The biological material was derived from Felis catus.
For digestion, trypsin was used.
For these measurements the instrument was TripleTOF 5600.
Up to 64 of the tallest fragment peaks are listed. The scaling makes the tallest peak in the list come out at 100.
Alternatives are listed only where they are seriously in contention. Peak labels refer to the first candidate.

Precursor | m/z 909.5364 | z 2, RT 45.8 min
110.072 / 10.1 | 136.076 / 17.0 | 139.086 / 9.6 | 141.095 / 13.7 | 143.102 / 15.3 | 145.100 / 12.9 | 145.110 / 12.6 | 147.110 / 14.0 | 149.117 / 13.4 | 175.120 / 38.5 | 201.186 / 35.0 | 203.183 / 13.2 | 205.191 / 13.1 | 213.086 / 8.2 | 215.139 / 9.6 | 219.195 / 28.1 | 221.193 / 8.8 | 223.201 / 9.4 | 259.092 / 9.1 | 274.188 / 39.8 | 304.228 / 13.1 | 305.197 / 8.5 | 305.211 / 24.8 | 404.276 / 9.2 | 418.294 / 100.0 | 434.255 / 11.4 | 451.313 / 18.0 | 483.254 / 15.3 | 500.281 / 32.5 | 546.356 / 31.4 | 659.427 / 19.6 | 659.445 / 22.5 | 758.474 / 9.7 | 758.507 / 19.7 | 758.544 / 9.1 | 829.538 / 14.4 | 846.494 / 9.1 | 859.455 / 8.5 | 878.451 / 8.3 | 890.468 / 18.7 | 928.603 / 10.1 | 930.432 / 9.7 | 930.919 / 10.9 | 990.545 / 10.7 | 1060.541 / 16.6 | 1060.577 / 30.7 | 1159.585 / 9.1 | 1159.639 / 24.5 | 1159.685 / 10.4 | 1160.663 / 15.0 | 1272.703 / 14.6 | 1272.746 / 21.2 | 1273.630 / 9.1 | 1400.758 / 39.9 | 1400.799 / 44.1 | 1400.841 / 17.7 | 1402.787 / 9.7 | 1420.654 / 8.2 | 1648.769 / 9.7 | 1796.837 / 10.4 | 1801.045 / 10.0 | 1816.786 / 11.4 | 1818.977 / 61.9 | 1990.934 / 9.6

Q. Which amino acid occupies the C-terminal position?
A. R = arginine.

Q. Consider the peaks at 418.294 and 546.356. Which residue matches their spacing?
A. With a residue mass of 128.059, glutamine (Q) matches the gap of 128.062.

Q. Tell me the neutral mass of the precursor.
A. It is 1817.058 Da, since (m/z − 1.00728) × 2 gives that value.

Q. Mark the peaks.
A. y1 +R at 175.120, y2 +V at 274.188, y4 +PE at 500.281, y7 +NYI at 890.468, y9 +AV at 1060.577, y10 +V at 1159.639, y11 +L at 1272.746, y12 +Q at 1400.799, b1 +(itraq8)-I at 418.294, b2 +Q at 546.356, b3 +L at 659.445, b4 +V at 758.507, b5 +A at 829.538, b6 +V at 928.603, y4-NH3 at 483.254, imm. Y at 136.076, cleaved tag at 305.211

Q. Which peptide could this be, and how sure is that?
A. (itraq8)-IQLVAVNYIPEVR (99%)

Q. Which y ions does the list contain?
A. y1, y2, y4, y7, y9, y10, y11 and y12.

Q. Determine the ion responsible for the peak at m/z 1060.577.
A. At m/z 1060.577 the ion is y9, which denotes the last 9 residues (AVNYIPEVR), charge 1+.